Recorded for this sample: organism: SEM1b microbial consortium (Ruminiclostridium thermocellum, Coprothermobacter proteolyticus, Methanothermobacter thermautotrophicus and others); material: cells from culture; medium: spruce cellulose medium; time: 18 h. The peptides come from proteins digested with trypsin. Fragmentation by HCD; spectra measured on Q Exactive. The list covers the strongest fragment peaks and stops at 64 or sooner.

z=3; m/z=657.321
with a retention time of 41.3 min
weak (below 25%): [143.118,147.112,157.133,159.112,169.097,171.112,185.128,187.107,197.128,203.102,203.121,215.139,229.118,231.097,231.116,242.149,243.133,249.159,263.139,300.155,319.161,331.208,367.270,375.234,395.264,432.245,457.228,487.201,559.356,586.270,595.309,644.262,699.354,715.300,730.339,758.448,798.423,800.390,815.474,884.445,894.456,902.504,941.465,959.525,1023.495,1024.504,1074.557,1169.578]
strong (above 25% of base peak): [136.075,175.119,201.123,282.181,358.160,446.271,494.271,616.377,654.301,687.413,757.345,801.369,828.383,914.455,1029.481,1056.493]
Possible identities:
1. GDDRAQ(deam)LALDIFC(cam)YGVR | 95%
PTMs: deamidation on Q6 and carbamidomethylation on C13; Formula: C85H132N24O28S; Theoretical neutral mass: 1968.9364 Da; Matched intensity: 56%; Backbone bonds with an ion: 10 of 16; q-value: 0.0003; Observed mass: 1968.941 Da; Residues whose order the peaks leave open: G1-Q6, G15-V16
Interpreted peaks: 136.08: imm(Y) | 157.13: LA-CO internal | 175.12: y1 | 185.13: LA internal | 201.12: LD-CO internal | 215.14: Q(deam)L-CO internal | 229.12: LD internal | 243.13: Q(deam)L internal | 300.16: ALD internal | 331.21: y3 | 494.27: y4 | 644.26: b6 | 654.30: y5 | 757.35: b7 | 800.39: a8 | 801.37: y6 | 828.38: b8 | 914.46: y7 | 941.47: b9 | 1029.48: y8 | 1056.49: b10 | 1169.58: b11